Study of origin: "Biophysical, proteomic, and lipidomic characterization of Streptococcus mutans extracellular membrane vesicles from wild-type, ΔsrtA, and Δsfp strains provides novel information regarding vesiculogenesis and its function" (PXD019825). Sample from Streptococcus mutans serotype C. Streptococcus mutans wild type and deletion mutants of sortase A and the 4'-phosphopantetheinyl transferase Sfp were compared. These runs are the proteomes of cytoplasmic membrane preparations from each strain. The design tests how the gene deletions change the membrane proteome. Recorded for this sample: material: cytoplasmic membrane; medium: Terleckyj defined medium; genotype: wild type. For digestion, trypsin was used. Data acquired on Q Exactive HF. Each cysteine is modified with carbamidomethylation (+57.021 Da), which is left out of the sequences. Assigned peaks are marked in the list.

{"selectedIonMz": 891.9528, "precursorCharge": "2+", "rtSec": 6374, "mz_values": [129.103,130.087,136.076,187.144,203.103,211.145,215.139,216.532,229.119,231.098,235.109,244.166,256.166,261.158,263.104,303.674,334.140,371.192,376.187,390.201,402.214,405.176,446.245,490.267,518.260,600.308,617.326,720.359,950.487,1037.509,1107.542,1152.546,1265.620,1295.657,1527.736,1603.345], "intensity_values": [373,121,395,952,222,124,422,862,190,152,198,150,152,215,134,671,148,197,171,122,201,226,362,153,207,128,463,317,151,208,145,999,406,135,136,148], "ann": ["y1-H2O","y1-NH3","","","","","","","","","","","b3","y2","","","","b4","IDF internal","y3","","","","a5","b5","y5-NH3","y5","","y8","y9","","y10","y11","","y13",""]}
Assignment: AAIDFLN(+0.98)SSFVNLENK
Reliability: 0.99
PTMs: deamidation on N7; Formula: C80H123N19O27; Precursor mass error: +4.2 ppm; Intensity explained: 41%; Bonds covered: 9 of 15; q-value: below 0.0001; Residues the ladder does not order: A1-I3, S9-V11, N12-L13, N15-K16